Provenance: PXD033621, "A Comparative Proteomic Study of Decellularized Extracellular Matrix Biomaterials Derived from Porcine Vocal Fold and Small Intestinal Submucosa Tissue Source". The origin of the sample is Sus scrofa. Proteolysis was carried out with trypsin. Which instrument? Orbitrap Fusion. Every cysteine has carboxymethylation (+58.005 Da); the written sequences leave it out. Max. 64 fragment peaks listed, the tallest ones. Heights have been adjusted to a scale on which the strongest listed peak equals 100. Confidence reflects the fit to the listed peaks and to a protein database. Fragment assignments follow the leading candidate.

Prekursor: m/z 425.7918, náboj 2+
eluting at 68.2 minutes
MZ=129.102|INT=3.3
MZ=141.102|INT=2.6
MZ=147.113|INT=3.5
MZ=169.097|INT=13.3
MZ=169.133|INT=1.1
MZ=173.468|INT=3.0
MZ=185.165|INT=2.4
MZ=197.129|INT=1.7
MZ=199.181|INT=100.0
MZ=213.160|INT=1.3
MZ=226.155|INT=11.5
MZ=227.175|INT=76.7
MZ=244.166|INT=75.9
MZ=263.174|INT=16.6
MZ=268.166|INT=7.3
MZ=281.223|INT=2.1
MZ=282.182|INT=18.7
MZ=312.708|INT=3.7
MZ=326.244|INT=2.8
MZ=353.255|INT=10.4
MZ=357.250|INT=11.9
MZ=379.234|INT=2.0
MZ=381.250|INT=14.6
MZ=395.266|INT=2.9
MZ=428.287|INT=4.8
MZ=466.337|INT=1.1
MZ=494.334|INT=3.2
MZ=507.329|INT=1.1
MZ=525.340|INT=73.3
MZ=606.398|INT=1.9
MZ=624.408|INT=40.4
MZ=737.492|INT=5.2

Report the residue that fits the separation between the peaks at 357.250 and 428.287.
The gap equals 71.037 and corresponds to alanine (A), which has a residue mass of 71.037.

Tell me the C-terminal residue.
K = lysine.

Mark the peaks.
147.11 y1, 244.17 y2, 357.25 y3, 428.29 y4, 525.34 y5, 263.17 y5(2+), 624.41 y6, 312.71 y6(2+), 737.49 y7, 227.18 b2, 326.24 b3, 494.33 b5, 129.10 y1-H2O, 226.16 y2-H2O, 199.18 a2, 466.34 a5, 141.10 int(PA-CO), 169.10 int(PA), 169.13 int(VP-CO), 185.17 int(LV-CO), 197.13 int(VP), 213.16 int(LV), 268.17 int(VPA), 282.18 int(PAL), 379.23 int(PALP), 381.25 int(LVPA)

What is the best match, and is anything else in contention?
LLVPALPK, probability 99%

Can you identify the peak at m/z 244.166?
m/z 244.166 is due to y2, that is, the last 2 residues (PK), charge 1+.

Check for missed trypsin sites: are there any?
No missed cleavages.

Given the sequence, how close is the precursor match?
The calculated m/z is 425.7917, so the error is +0.3 ppm.